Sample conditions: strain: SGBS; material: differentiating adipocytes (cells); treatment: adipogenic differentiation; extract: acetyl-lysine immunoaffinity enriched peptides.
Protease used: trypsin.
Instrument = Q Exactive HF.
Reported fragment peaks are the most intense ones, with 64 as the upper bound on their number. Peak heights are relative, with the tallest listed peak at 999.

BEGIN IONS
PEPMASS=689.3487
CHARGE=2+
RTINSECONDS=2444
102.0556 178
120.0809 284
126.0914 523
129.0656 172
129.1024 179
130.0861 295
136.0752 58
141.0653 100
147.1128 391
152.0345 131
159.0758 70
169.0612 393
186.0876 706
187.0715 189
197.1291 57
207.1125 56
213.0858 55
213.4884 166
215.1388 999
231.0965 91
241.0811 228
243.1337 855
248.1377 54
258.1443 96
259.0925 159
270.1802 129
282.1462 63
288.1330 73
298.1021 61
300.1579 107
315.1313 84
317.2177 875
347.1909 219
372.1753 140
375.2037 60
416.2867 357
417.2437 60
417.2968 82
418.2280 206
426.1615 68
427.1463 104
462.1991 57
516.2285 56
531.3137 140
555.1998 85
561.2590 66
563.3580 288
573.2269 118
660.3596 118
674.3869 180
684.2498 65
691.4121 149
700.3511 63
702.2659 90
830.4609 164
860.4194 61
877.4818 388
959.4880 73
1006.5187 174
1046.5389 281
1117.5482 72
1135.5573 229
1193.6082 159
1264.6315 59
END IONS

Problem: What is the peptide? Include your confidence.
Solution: LEEEGEQFVK(+42.01)K (secure, 99%)

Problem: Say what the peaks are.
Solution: y1 147.1128 | y2 317.2177 | y3 416.2867 | y4 563.3580 | y5 691.4121 | y7 877.4818 | y8 1006.5187 | y9 1135.5573 | b2 243.1337 | b3 372.1753 | y1-H2O 129.1024 | y1-NH3 130.0861 | y5-NH3 674.3869 | y9-H2O 1117.5482 | a2 215.1388 | EG-CO internal 159.0758 | EG-H2O internal 169.0612 | EG internal 187.0715 | EE-CO internal 231.0965 | EE-H2O internal 241.0811 | EE internal 259.0925 | VK(+42.01) internal 270.1802 | GEQ internal 315.1313 | QFV internal 375.2037 | GEQF internal 462.1991 | imm E 102.0556 | imm F 120.0809 | imm K(ac)-NH3 126.0914

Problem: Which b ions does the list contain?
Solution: b2 and b3.

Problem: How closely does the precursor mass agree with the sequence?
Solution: The calculated m/z comes out at 689.3485, for an error of +0.4 ppm.

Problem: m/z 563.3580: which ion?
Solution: What appears at m/z 563.3580 is y4, namely the last 4 residues (FVKK), charge 1+.

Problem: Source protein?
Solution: Sterol carrier protein 2 (SCP2, P22307), residues 444 to 454.